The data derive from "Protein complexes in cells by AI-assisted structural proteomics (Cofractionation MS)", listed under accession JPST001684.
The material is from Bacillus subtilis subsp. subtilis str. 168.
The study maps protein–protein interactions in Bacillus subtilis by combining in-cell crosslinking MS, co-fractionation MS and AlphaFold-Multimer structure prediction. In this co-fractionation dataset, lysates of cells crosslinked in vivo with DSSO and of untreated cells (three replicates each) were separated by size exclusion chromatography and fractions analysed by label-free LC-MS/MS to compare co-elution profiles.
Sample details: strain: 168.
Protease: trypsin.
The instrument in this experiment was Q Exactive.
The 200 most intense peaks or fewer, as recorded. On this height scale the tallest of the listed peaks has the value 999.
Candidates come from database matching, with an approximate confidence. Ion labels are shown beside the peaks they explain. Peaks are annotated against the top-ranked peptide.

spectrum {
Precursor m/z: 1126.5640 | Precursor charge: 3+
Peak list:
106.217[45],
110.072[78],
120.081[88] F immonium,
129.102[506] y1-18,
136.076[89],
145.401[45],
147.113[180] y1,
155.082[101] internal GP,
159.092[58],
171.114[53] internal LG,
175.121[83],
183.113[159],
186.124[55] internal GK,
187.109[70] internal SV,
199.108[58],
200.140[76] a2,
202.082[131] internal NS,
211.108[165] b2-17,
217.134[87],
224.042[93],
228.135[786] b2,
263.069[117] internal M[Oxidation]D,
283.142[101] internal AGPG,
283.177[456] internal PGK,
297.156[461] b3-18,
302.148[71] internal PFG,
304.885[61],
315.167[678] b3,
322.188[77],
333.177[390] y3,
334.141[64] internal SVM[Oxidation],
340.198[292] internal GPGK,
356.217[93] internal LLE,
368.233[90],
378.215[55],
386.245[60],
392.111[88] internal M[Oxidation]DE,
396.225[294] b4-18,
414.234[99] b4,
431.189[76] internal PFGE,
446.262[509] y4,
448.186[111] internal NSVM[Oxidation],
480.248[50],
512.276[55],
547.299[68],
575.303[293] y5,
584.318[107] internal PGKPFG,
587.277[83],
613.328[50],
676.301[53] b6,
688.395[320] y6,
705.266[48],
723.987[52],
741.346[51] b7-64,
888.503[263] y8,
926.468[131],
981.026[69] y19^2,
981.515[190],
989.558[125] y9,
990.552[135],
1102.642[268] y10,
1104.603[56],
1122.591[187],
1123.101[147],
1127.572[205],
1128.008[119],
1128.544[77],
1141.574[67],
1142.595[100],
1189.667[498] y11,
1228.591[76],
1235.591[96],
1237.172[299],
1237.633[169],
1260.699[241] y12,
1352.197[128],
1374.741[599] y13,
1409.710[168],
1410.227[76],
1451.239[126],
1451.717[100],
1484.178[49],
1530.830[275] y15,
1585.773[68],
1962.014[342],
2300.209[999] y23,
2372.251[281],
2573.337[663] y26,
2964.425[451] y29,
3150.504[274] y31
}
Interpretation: INSVM[Oxidation]DETTAGPGKPFGEGVNASLTSLLELGEK
Certainty: high, 99%
Mods: oxidation on M5
Elemental formula: C145H237N37O53S
Theoretical neutral mass: 3376.6708 Da
Bonds covered: 19 of 32
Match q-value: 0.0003
Measured neutral mass: 3376.670 Da
Order not fixed by the main ion series: I1-N2, M5-D6, T8-A10, G11-K14, P15-E18, G19-V20, S26-L27, G31-E32